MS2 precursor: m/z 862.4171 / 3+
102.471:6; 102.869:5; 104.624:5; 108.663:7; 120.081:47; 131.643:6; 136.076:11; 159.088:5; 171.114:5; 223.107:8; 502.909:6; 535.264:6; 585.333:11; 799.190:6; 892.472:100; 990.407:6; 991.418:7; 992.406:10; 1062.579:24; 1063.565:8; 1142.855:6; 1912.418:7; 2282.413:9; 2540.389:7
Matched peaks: 892.47 = y8, 120.08 = Imm-F, 1062.58 = y10, 991.42 = b9 iso1, 990.41 = b9, 535.26 = y5, 171.11 = b2
Proposed peptide: AVDTQM(ox)AQEFADSLGIPFLETSAK
Conf.: 60%
Other candidates: something else, 40%

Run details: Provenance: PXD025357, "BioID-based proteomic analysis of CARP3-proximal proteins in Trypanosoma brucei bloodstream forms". The material is from Trypanosoma brucei. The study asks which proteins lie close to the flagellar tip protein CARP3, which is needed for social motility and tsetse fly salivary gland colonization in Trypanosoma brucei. Recorded for this sample: material: cells; time: bloodstream form. Digestion was done with trypsin. For these measurements the instrument was Q Exactive. The software merged each recognised isotope cluster into one peak at charge 1.